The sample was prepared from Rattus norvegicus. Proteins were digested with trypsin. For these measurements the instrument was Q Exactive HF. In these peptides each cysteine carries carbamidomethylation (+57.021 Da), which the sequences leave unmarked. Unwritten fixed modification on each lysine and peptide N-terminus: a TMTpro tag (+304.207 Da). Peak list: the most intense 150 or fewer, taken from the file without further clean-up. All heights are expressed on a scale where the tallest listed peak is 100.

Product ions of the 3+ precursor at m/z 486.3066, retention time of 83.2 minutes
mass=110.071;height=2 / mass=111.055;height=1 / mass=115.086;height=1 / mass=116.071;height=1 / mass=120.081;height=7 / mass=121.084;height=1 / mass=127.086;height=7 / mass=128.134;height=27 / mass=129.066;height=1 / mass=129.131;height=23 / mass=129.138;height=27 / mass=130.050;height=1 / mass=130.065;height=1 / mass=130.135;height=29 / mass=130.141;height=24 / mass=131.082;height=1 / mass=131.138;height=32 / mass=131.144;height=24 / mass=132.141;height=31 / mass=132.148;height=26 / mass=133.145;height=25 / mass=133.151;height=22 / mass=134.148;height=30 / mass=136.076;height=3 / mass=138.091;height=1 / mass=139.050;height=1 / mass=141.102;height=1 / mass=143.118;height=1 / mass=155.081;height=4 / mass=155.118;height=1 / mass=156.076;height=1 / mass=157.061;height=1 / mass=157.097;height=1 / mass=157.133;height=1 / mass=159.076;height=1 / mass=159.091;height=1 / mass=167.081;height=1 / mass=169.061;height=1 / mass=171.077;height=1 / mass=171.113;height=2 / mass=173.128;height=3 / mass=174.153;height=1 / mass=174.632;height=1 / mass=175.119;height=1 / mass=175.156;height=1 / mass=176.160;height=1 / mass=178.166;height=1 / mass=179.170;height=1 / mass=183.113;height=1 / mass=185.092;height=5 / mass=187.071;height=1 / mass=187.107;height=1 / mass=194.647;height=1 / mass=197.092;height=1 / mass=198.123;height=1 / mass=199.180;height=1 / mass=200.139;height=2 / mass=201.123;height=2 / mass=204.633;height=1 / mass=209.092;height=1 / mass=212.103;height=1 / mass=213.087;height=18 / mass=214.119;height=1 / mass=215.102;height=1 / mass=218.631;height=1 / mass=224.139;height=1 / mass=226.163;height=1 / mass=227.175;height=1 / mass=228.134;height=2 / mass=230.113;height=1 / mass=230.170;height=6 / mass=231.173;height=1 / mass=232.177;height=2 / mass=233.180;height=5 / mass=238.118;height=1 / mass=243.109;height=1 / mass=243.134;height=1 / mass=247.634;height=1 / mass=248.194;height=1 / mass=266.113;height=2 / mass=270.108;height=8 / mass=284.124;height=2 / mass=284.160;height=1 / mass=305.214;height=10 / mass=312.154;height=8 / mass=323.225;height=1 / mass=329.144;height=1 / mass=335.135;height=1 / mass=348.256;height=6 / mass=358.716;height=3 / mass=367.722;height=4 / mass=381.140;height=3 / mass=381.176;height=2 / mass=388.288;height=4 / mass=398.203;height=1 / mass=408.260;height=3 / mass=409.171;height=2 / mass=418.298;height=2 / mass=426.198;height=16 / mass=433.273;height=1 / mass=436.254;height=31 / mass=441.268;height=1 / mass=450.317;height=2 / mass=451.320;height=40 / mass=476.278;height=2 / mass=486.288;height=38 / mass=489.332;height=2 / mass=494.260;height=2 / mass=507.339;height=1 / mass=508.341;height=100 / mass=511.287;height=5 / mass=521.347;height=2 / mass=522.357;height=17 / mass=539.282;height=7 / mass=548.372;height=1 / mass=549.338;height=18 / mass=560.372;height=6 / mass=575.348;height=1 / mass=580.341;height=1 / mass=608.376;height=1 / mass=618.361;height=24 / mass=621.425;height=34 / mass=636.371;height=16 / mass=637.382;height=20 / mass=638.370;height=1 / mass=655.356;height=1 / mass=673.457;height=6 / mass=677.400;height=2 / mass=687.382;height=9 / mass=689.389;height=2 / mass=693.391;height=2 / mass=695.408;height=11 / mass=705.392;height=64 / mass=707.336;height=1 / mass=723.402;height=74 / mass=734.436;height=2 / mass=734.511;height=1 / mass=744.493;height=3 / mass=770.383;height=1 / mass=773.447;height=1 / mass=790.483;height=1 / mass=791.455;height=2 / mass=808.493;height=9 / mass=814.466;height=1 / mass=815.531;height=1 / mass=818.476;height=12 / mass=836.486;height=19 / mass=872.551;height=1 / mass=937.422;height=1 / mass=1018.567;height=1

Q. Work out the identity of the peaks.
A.
- 128.134: reporter ion
- 129.131: reporter ion
- 129.138: reporter ion
- 130.135: reporter ion
- 130.141: reporter ion
- 131.138: reporter ion
- 131.144: reporter ion
- 132.141: reporter ion
- 132.148: reporter ion
- 133.145: reporter ion
- 133.151: reporter ion
- 134.148: reporter ion
- 143.118: int LG-CO
- 171.113: int LG
- 173.128: int LS-CO
- 183.113: int LS-H2O
- 199.180: int IL-CO
- 201.123: int LS
- 226.163: y1^2
- 227.175: int IL
- 305.214: cleaved tag
- 408.260: a1
- 436.254: b1
- 451.320: y1
- 508.341: y2
- 521.347: a2
- 549.338: b2
- 608.376: a3
- 618.361: b3-H2O
- 621.425: y3
- 636.371: b3
- 695.408: a4
- 705.392: b4-H2O
- 723.402: b4
- 734.511: y4
- 808.493: a5
- 818.476: b5-H2O
- 836.486: b5

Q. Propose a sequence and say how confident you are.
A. MLSSILGK
Probability correct: 0.99

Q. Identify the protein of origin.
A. SHC-transforming protein 3 (Shc3, O70143), residues 208 to 215.

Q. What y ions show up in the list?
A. y1, y2, y3 and y4.